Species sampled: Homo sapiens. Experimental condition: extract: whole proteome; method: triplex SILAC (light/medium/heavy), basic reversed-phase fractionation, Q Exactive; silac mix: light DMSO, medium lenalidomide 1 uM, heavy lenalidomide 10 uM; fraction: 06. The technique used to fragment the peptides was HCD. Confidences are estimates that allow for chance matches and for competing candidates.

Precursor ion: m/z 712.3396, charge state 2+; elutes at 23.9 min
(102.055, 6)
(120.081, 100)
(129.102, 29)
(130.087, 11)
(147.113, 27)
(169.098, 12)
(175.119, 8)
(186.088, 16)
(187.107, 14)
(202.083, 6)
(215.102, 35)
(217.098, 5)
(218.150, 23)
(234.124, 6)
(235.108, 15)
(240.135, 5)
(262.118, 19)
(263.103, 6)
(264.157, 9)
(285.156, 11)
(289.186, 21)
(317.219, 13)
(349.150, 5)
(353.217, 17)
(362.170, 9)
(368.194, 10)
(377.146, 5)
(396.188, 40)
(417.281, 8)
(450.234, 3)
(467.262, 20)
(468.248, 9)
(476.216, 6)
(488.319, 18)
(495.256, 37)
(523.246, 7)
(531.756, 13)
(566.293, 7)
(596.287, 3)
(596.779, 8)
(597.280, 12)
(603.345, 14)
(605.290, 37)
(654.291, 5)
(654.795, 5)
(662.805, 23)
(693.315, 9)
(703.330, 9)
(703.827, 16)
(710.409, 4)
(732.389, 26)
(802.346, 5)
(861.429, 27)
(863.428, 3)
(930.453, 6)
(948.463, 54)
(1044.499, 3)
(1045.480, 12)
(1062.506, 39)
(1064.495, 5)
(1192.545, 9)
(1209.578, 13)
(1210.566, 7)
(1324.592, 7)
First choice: VDFNSEEDAKAAK, probability 99%
Modified residues: none
Formula: C60H94N16O24
Precursor error: +1.4 ppm
Intensity explained: 74%
Cleavages seen: 12 of 12
Species: Homo sapiens
Precursor neutral mass: 1422.665 Da
Order not fixed by the main ion series: none
What each peak is: imm. E = 102.055, imm. F = 120.081, y1-H2O = 129.102, y1-NH3 = 130.087, y1 = 147.113, a2 = 187.107, internal NS = 202.083, b2 = 215.102, y2 = 218.150, internal FN-CO = 234.124, internal DF-CO = 235.108, internal FN = 262.118, internal DF = 263.103, y3 = 289.186, internal FNS = 349.150, b3 = 362.170, internal DFN = 377.146, y4 = 417.281, b4 = 476.216, y5 = 488.319, y10-NH3(2+) = 523.246, y10(2+) = 531.756, y11-H2O(2+) = 596.287, y11-NH3(2+) = 596.779, y11-NH3(2+) isotope = 597.280, y6 = 603.345, y11(2+) = 605.290, y12-NH3(2+) = 654.291, y12-NH3(2+) isotope = 654.795, y12(2+) = 662.805, p-H2O(2+) = 703.330, p-NH3(2+) = 703.827, y7 = 732.389, y8 = 861.429, y9-H2O = 930.453, y9 = 948.463, y10-H2O = 1044.499, y10-NH3 = 1045.480, y10 = 1062.506, y11-NH3 = 1192.545, y11 = 1209.578, y12 = 1324.592